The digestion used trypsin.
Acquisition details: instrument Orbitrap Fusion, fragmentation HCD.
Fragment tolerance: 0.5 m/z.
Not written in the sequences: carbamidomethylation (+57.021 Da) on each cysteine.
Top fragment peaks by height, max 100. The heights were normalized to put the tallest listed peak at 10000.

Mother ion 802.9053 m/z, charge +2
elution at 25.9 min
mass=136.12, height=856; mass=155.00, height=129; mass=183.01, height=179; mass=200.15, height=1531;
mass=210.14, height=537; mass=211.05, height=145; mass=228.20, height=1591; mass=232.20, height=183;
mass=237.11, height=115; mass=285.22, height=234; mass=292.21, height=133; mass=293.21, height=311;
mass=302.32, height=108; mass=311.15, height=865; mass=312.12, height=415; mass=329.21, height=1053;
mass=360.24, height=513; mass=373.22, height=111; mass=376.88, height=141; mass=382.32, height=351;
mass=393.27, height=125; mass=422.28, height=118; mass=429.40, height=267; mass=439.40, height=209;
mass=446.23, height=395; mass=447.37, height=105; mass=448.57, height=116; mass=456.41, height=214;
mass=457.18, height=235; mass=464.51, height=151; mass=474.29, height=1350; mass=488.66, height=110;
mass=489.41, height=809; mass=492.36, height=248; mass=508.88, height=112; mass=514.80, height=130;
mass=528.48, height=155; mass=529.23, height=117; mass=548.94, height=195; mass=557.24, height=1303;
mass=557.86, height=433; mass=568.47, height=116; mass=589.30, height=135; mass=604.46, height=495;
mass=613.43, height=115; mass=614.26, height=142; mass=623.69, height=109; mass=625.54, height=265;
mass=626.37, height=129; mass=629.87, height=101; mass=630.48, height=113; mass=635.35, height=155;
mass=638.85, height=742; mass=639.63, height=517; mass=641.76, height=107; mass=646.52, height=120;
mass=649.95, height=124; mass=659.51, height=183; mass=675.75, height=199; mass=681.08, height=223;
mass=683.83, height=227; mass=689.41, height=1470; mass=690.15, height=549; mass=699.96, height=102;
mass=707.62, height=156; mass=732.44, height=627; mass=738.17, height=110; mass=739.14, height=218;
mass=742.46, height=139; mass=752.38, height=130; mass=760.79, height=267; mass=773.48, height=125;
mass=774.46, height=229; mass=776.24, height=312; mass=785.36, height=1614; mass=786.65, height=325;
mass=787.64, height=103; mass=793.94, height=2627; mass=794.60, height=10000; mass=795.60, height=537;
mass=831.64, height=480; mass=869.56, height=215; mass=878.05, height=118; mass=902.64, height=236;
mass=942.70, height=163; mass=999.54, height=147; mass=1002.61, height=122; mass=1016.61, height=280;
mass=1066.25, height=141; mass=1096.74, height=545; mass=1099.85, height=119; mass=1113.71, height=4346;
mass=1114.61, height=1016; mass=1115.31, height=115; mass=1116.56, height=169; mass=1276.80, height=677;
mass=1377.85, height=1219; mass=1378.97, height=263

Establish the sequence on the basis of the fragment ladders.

The precursor at m/z 802.9053 with charge 2+ has a neutral mass of 1603.796 Da.

y ladder (C-terminus first), start = water + proton (19.018):
y(n) 360.24: +341.22 = a gap, left open
y(n) 489.41: +129.17 = E
y(n) 604.46: +115.05 = D
y(n) 732.44: +127.98 = K/Q
y(n) 831.64: +99.20 = V
y(n) 902.64: +71.00 = A
y(n) 1016.61: +113.97 = N
y(n) 1113.71: +97.10 = P
y(n) 1276.80: +163.09 = Y
y(n) 1377.85: +101.05 = T
Last y ion to MH+: 226.95 = a mass that would fit A + R, or K/Q + V, or L/I + N

The b series goes from the N-terminus, and its starting value is a proton (1.007):
b2 228.20: +227.19 = a mass that would fit A + R, or K/Q + V, or L/I + N
b3 329.21: +101.01 = T
b4 492.36: +163.15 = Y
b(n) 774.46: +282.10 = a gap, left open

Result: {227.19}TYPNAV(K/Q)DE{341.22}, incomplete where a mass is shown.

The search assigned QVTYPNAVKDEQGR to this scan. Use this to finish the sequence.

227.19 Da is QV, whose residues add up to 227.127.
341.22 Da is QGR, whose residues add up to 341.181.
Calculated mass 1603.795 Da; observed 1603.796 Da.

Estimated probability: 0.99
Interpreted peaks: Imm-Y at 136.12; a2 at 200.15; b2-H2O at 210.14; b2 at 228.20; b3-H2O at 311.15; b3 at 329.21; y3 at 360.24; b4-H2O at 474.29; y4 at 489.41; b4 at 492.36; y10++ at 557.24; y5 at 604.46; y11++ at 638.85; y12++ at 689.41; y6 at 732.44; y13++ at 739.14; b7 at 774.46; precursor-H2O++ at 793.94; y7 at 831.64; y8 at 902.64; y9 at 1016.61; y10-NH3 at 1096.74; y10 at 1113.71; y10 isotope at 1114.61; y11 at 1276.80; y12 at 1377.85; y12 isotope at 1378.97